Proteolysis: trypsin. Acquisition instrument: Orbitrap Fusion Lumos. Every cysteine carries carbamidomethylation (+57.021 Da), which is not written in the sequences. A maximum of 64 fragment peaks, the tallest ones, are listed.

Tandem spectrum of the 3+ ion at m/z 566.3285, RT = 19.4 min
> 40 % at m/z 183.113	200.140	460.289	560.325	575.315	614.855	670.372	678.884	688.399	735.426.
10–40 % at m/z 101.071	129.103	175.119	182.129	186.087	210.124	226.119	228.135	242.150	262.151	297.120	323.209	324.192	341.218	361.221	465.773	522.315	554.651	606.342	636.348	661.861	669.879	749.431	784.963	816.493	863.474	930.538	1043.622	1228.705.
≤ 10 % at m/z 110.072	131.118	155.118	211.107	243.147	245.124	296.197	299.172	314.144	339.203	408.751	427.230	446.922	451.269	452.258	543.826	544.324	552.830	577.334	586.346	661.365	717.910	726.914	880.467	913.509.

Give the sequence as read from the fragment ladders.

Taking the precursor at m/z 566.3285 with its charge of 3+, we get a neutral mass of 1695.964 Da.

y ladder as read from the C-terminus, with water plus a proton (19.018) as the base:
y1 175.119: +156.101 = R
y2 262.151: +87.032 = S
y3 361.221: +99.070 = V
y4 460.289: +99.068 = V
y5 575.315: +115.026 = D
y6 688.399: +113.084 = L/I
y7 816.493: +128.094 = K
y8 930.538: +114.045 = N
y9 1043.622: +113.084 = L/I
y11 1228.705: +185.083 = a gap (could be A + N, or G + Q, in either order)
Delta mass, final y ion to intact peptide (MH+): 468.27 = a gap of unknown composition

b ladder from the N-terminus, baseline proton = 1.007:
b2 228.135: +227.128 = a gap (could be A + R, or L/I + N, or Q + V, in either order)
b3 341.218: +113.083 = L/I

Across the two ladders, b 341.218 to the complement of y 1228.705: 128.06 = Q

Together the steps give {227.128}LQ{185.083}LNKLDVVSR, with each open stretch written as its mass. Read L as L or I.

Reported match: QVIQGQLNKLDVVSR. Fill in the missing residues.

- QV: calculated 227.127, observed 227.128
- GQ: calculated 185.080, observed 185.083
Calculated mass 1695.963 Da; observed 1695.964 Da.

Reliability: confident
Ions assigned: [(101.071, "a1"), (175.119, "y1"), (186.087, "internal QG"), (200.140, "a2"), (210.124, "b2-H2O"), (211.107, "b2-NH3"), (228.135, "b2"), (242.150, "internal IQ"), (243.147, "internal NK"), (245.124, "y2-NH3"), (262.151, "y2"), (299.172, "internal IQG"), (314.144, "internal QGQ"), (323.209, "b3-H2O"), (324.192, "b3-NH3"), (341.218, "b3"), (361.221, "y3"), (408.751, "y7++"), (427.230, "internal IQGQ"), (451.269, "b4-H2O"), (460.289, "y4"), (465.773, "y8++"), (522.315, "y9++"), (552.830, "b10-H2O++"), (560.325, "precursor-H2O+++"), (575.315, "y5"), (577.334, "y10-H2O++"), (586.346, "y10++"), (606.342, "y11-NH3++"), (614.855, "y11++"), (636.348, "b6-H2O"), (669.879, "y12-H2O++"), (670.372, "y12-NH3++"), (678.884, "y12++"), (688.399, "y6"), (726.914, "y13-NH3++"), (735.426, "y13++"), (749.431, "b7-H2O"), (784.963, "y14++"), (816.493, "y7"), (863.474, "b8-H2O"), (913.509, "y8-NH3"), (930.538, "y8"), (1043.622, "y9"), (1228.705, "y11")]